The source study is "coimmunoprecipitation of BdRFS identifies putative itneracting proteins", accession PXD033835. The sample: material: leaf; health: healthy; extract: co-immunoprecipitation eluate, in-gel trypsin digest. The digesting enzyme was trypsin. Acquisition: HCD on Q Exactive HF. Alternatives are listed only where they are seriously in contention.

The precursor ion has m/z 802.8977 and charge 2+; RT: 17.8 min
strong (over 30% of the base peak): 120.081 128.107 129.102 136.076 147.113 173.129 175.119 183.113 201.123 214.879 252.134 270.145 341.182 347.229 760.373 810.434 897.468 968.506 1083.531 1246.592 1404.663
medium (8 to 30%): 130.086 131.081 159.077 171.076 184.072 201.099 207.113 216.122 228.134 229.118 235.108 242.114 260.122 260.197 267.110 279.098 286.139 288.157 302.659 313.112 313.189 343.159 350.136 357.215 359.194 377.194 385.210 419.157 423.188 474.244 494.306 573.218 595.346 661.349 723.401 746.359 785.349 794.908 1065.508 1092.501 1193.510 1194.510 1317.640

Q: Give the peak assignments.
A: 1083.531 [y10], 270.145 [b3-H2O], 136.076 [Imm-Y], 1246.592 [y11], 173.129 [a2], 201.123 [b2], 897.468 [y8], 968.506 [y9], 129.102 [y1-H2O], 341.182 [b4-H2O], 183.113 [b2-H2O], 1404.663 [y13], 347.229 [y3], 810.434 [y7], 147.113 [y1], 120.081 [Imm-F], 242.114 [TSA-H2O internal], 595.346 [y5], 279.098 [YD internal], 260.122 [TSA internal], 1317.640 [y12], 235.108 [AY internal], 131.081 [SA-CO internal], 130.086 [y1-NH3], 159.077 [SA internal], 359.194 [b4], 350.136 [AYD internal], 260.197 [y2], 723.401 [y6], 288.157 [b3], 207.113 [AY-CO internal], 423.188 [TSAY internal]

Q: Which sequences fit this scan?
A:
  VTSAYDASSQTFSLK (confidence 99%)